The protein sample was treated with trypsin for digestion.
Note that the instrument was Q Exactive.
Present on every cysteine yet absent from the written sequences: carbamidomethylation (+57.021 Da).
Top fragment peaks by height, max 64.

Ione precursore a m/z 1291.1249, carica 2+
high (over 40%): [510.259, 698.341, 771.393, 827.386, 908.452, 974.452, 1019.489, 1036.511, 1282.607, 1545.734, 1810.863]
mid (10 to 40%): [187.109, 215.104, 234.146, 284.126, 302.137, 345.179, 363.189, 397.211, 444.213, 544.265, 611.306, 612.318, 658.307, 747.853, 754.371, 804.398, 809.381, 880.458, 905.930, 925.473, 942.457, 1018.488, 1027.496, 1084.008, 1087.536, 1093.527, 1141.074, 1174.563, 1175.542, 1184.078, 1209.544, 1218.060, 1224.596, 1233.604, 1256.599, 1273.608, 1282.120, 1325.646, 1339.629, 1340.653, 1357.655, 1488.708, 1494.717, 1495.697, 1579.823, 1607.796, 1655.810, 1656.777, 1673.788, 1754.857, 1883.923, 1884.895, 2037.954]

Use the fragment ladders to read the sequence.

With a charge of 2+, the precursor at m/z 1291.1249 amounts to 2580.235 Da as a neutral molecule.

y ladder from the C-terminus, baseline water + proton = 19.018:
y2 234.146: +215.128 = maybe K + S; order not shown
y3 363.189: +129.043 = E
y4 510.259: +147.070 = F
y5 611.306: +101.047 = T
y6 698.341: +87.035 = S
y7 827.386: +129.045 = E
y8 974.452: +147.066 = F
y9 1087.536: +113.084 = L/I
y10 1224.596: +137.060 = H
y11 1325.646: +101.050 = T
y12 1488.708: +163.062 = Y
y13 1545.734: +57.026 = G
y14 1673.788: +128.054 = Q
y15 1810.863: +137.075 = H
Last y ion to whole peptide (MH+): 770.38 = an unresolved gap

b ladder (N-terminus first), start = proton (1.007):
b2 215.104: +214.097 = maybe D + V; order not shown
b3 302.137: +87.033 = S
b5 544.265: +242.128 = maybe E + L/I, or K + N; order not shown
b6 658.307: +114.042 = N
b7 771.393: +113.086 = L/I
b8 908.452: +137.059 = H
b9 1036.511: +128.059 = Q
b10 1093.527: +57.016 = G
b11 1256.599: +163.072 = Y
b12 1357.655: +101.056 = T
b13 1494.717: +137.062 = H
b14 1607.796: +113.079 = L/I
b15 1754.857: +147.061 = F

The steps fix (214.097 Da)S(242.128 Da)NLHQGYTHLFESTFE(215.128 Da), where a mass stands for residues that they leave open. Read L as L or I.

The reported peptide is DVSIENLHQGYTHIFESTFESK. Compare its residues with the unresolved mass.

214.097 Da is DV, whose residues add up to 214.095.
242.128 Da is IE, whose residues add up to 242.127.
215.128 Da is SK, whose residues add up to 215.127.
The whole peptide comes to 2580.213 Da, against 2580.235 measured.

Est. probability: 0.99
What each peak is: {"y8": 974.452, "prec-NH3^2": 1282.607, "y13": 1545.734, "y6": 698.341, "b9": 1036.511, "b8": 908.452, "y15": 1810.863, "y17^2": 1019.489, "b7": 771.393, "y4": 510.259, "y7": 827.386, "y14-NH3": 1656.777, "b14": 1607.796, "y2": 234.146, "y9": 1087.536, "b13": 1494.717, "y10": 1224.596, "y5": 611.306, "b3": 302.137, "y14": 1673.788, "b11": 1256.599, "y11": 1325.646, "b3-H2O": 284.126, "y15^2": 905.930, "prec-H2O^2": 1282.120, "b4-H2O": 397.211, "y3-H2O": 345.179, "b20^2": 1174.563, "y3": 363.189, "b16": 1883.923, "b16^2": 942.457, "b10": 1093.527, "a8": 880.458, "y20^2": 1184.078, "b13^2": 747.853, "y21^2": 1233.604, "b6": 658.307, "b18-H2O^2": 1027.496, "a2": 187.109, "b5": 544.265, "b2": 215.104, "b15": 1754.857, "y12": 1488.708, "b7-NH3": 754.371, "b12-H2O": 1339.629, "y7-H2O": 809.381, "y18^2": 1084.008, "b12": 1357.655, "b14^2": 804.398, "b21-NH3^2": 1209.544, "b21^2": 1218.060, "internal SIEN": 444.213}